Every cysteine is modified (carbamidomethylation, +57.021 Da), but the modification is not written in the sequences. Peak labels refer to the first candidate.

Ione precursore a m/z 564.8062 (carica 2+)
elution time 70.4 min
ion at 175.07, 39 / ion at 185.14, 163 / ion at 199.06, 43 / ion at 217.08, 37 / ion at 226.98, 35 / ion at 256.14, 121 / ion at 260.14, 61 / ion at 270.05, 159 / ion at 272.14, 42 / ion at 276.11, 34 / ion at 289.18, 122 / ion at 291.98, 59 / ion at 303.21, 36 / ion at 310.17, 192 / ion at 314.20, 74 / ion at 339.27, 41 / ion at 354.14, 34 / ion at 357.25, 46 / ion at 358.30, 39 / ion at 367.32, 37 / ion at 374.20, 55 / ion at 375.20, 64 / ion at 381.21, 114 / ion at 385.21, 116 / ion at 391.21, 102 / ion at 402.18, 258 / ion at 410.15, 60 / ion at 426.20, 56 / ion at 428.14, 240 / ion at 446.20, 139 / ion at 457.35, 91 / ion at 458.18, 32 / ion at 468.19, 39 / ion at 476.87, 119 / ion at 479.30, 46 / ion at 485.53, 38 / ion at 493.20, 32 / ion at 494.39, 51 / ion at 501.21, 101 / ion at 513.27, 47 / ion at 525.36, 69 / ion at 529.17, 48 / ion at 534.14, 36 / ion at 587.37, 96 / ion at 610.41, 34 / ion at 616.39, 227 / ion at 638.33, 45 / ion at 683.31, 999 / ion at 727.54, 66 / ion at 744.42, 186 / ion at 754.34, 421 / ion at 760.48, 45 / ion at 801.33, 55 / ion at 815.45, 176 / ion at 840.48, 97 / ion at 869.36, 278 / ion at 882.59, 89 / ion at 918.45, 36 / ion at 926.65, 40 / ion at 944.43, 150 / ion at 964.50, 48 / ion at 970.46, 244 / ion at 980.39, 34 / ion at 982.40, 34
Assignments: 175.07 [y1 +R], 289.18 [y2 +N], 402.18 [y3 +L], 501.21 [y4 +V], 616.39 [y5 +D], 744.42 [y6 +Q], 815.45 [y7 +A], 944.43 [y8 +E], 185.14 [b2 +IA], 314.20 [b3 +E], 385.21 [b4 +A], 513.27 [b5 +Q], 840.48 [b8 +DVL], 272.14 [y2-NH3], 367.32 [b4-H2O], 357.25 [a4]
Top hit: IAEAQDVLNR
Match probability: 99%
Lower-ranked matches: n/a
Mods: none | Calculated mass: 1127.5935 Da | Mass error: +3.9 ppm | Explained intensity: 28% | Bond coverage: 8 of 9 | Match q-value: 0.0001 | Precursor neutral mass: 1127.598 Da | Residues whose order the peaks leave open: I1-A2

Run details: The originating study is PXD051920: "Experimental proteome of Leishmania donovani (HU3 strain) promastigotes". The sample originates from Leishmania donovani. Sample details: strain: HU3; material: promastigote cells; time: mid-logarithmic growth phase; medium: RPMI with 10% fetal bovine serum and hemin. The proteins had been digested by trypsin. Instrument of acquisition: LTQ Orbitrap Velos. Expect fragment mass errors of up to 0.5 m/z.